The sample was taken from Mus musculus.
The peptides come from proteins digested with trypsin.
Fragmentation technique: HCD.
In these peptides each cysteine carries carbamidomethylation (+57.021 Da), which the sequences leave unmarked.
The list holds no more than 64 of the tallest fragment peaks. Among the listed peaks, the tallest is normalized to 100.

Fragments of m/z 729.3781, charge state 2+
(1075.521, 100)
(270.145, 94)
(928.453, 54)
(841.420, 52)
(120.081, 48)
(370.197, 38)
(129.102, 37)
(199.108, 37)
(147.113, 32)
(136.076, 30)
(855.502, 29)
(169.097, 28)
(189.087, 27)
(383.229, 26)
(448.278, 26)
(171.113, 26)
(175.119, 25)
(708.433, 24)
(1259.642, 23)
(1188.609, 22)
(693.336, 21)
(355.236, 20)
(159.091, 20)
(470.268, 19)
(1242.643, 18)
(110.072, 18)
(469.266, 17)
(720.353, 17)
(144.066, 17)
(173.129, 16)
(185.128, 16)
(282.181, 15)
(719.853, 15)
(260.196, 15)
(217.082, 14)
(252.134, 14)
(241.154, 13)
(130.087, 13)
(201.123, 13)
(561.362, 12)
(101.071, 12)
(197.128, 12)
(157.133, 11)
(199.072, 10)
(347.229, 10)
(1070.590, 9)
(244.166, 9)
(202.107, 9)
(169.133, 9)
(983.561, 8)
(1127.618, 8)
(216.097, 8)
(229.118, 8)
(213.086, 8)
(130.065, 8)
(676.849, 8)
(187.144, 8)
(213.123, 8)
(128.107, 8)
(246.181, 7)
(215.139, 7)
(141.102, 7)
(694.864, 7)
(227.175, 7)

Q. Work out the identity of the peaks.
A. [(175.12, "y1"), (841.42, "y7"), (928.45, "y8"), (1075.52, "y9"), (1188.61, "y10"), (1259.64, "y11"), (199.11, "b2"), (270.15, "b3"), (383.23, "b4"), (252.13, "b3-H2O"), (171.11, "a2"), (355.24, "a4"), (141.10, "int PA-CO"), (157.13, "int AI-CO"), (169.10, "int PA"), (185.13, "int AI"), (189.09, "int TS"), (282.18, "int PAI"), (120.08, "imm(F)"), (136.08, "imm(Y)")]

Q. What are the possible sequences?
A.
1. TPAIFSPAFYTSR | 99%

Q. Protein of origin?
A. TNF receptor-associated factor 2 (Traf2, P39429), residues 373 to 385.

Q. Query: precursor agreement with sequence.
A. The expected m/z is 729.3748, making the error +4.5 ppm.